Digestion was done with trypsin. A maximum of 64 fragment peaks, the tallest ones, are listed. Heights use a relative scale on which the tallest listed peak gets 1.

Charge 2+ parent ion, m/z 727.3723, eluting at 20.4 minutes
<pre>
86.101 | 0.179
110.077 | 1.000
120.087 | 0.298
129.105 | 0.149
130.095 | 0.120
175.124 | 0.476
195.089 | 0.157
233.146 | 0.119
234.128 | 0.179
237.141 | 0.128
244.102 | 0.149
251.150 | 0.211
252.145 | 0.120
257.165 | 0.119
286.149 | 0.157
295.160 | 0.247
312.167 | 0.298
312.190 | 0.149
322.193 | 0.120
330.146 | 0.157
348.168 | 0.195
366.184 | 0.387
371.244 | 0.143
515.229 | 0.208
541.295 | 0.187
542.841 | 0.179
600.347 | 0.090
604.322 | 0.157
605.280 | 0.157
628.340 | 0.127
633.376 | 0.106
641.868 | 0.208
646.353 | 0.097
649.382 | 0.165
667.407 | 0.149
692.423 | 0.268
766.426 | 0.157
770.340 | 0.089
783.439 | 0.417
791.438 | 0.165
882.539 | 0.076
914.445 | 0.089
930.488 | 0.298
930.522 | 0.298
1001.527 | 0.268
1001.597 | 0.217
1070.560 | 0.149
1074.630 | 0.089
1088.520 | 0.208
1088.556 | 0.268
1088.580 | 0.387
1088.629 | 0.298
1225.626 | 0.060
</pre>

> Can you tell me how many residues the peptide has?
Peptide length = 13 residues.

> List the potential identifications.
DLHSAFGSTIIHR
Conf.: 0.99
Also possible: none in contention

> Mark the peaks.
m/z 175.124: y1
m/z 295.160: y2-NH3
m/z 312.167: y2
m/z 348.168: b3-H2O
m/z 366.184: b3
m/z 604.322: y11-H2O++
m/z 766.426: y7-NH3
m/z 783.439: y7
m/z 930.522: y8
m/z 1001.527: y9
m/z 1070.560: y10-H2O
m/z 1088.580: y10
m/z 1225.626: y11

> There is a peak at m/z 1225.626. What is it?
You are looking at y11 at m/z 1225.626, which corresponds to the last 11 residues (HSAFGSTIIHR), charge 1+.